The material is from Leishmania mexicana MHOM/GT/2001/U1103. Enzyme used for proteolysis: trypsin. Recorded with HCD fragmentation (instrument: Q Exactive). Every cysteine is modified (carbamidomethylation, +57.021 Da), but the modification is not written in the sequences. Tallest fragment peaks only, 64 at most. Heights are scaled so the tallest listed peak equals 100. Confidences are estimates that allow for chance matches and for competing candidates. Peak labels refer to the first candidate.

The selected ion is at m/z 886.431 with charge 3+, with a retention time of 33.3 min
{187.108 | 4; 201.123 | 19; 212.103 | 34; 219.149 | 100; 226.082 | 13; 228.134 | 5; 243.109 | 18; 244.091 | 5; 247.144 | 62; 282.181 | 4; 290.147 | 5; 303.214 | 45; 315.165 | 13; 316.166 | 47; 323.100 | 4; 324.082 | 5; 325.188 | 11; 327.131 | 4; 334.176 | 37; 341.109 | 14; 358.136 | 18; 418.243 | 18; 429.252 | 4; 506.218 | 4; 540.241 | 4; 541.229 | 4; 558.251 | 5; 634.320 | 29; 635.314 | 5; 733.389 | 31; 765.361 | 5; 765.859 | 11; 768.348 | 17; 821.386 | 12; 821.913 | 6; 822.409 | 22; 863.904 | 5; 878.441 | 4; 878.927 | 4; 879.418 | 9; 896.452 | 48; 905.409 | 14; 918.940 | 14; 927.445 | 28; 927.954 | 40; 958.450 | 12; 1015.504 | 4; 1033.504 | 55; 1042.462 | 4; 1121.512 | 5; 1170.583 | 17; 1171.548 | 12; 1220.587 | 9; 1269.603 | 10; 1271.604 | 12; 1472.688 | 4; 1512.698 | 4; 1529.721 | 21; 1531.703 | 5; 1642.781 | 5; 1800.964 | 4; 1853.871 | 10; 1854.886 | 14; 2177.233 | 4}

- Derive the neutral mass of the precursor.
  Result 2656.271 Da; calc: (m/z − 1.00728) × 3.

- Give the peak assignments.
  303.214 y2 +RK; 418.243 y3 +D; 634.320 y5 +SE; 733.389 y6 +V; 896.452 y7 +Y; 1033.504 y8 +H; 1170.583 y9 +H; 1271.604 y10 +T; 1472.688 y12 +SN; 1529.721 y13 +G; 765.361 y13 2+; 1642.781 y14 +L; 821.913 y14 2+; 878.927 y15 2+ +N; 1853.871 y16 +P; 927.445 y16 2+; 247.144 b2 +FV; 334.176 b3 +S; 1015.504 b9; 878.441 y7-H2O; 879.418 y7-NH3; 1512.698 y13-NH3; 918.940 y16-NH3 2+; 316.166 b3-H2O; 429.252 b4-H2O; 219.149 a2; 187.108 int(VS); 201.123 int(SL); 212.103 int(PN); 228.134 int(LN); 243.109 int(NQ); 315.165 int(SLN); 325.188 int(PNL); 327.131 int(DPN); 358.136 int(NQD); 927.954 y16 2+ 13C; 1854.886 y16 13C

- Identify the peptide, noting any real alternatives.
  FVSLNQDPNLGSNTHHYVSEDRK
Match confidence: confident, 99%

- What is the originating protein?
  NAD-specific glutamate dehydrogenase (LMXM_15_1010, E9AQA0), residues 144 to 166.

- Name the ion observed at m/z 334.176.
  Ion b3 is the peak at m/z 334.176: the first 3 residues (FVS), charge 1+.